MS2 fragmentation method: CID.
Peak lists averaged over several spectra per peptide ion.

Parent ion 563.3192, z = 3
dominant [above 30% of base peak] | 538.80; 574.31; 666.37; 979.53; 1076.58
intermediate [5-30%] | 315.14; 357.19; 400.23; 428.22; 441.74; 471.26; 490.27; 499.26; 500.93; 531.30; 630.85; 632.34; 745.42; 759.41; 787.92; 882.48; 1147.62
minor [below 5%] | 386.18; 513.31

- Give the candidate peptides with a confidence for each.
  IGWAIAPPHLTWGLR
Probability: 0.99

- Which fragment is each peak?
  internal-GWA = 315.14 | b3 = 357.19 | a4 = 400.23 | b4 = 428.22 | y7^2 = 441.74 | y8^2 = 490.27 | y4 = 531.30 | y9^2 = 538.80 | y10^2 = 574.31 | y11^2 = 630.85 | y5 = 632.34 | y12^2 = 666.37 | y6 = 745.42 | y13^2 = 759.41 | y14^2 = 787.92 | y7 = 882.48 | y8 = 979.53 | y9 = 1076.58 | y10 = 1147.62